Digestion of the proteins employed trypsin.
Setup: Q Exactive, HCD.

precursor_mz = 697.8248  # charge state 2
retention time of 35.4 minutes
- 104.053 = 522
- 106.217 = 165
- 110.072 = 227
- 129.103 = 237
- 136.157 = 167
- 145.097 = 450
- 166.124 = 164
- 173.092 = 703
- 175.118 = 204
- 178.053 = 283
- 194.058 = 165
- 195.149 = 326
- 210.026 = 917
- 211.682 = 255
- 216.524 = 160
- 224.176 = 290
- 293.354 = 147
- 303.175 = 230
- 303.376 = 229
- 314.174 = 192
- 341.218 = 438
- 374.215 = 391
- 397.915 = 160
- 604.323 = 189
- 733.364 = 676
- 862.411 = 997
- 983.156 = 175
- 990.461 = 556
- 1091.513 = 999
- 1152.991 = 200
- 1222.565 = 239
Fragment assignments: {"175.12": "y1", "303.18": "y3", "374.22": "y4", "604.32": "y6", "733.36": "y7", "862.41": "y8", "990.46": "y9", "1091.51": "y10", "1222.57": "y11", "173.09": "b2", "145.10": "a2", "104.05": "Imm-M"}
Potential peptides:
- TAMTQEEMVAGAR - 99%
Precursor mass error: +1.5 ppm
Backbone bonds with an ion: 9 of 12
Neutral mass: 1393.635 Da
Order not shown by the fragments: T1-A2, M8-V9, G11-A12